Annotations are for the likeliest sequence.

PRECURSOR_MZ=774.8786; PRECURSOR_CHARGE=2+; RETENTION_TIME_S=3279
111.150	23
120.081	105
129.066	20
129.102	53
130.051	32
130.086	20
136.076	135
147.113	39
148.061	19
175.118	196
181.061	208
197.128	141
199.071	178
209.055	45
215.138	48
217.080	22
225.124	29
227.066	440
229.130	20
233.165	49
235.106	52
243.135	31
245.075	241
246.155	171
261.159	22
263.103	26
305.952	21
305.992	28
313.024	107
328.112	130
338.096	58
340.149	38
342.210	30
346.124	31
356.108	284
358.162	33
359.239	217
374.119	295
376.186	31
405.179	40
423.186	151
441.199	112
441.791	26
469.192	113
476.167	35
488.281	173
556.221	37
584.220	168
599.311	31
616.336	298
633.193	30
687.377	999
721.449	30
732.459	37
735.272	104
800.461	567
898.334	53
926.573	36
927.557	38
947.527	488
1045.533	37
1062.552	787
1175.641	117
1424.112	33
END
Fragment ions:
175.12: y1+
246.16: y2+
359.24: y3+
488.28: y4+
616.34: y5+
687.38: y6+
800.46: y7+
947.53: y8+
1062.55: y9+
1175.64: y10+
245.08: b2+
374.12: b3+
229.13: y2-NH3+
342.21: y3-NH3+
599.31: y5-NH3+
1045.53: y9-NH3+
227.07: b2-H2O+
356.11: b3-H2O+
469.19: b4-H2O+
584.22: b5-H2O+
217.08: a2+
346.12: a3+
215.14: internal-EI-CO
225.12: internal-EI-H2O
233.17: internal-FL-CO
235.11: internal-DF-CO
243.14: internal-EI
261.16: internal-FL
263.10: internal-DF
340.15: internal-DEI-H2O
358.16: internal-DEI
376.19: internal-IDF
120.08: immonium F
Peptide: EDEIDFLAQELAR - 99%
Monoisotopic mass: 1547.7468 Da
Error: -2.6 ppm
Cleavages seen: 11 of 12
Protein: Neural proliferation differentiation and control protein 1 (NPDC1, Q9NQX5)
Position in protein: 96-108
Protein's organism: Homo sapiens
Observed mass: 1547.743 Da
Residues the ladder does not order: E1-D2

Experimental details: Taxonomy: Homo sapiens. These are HCD spectra.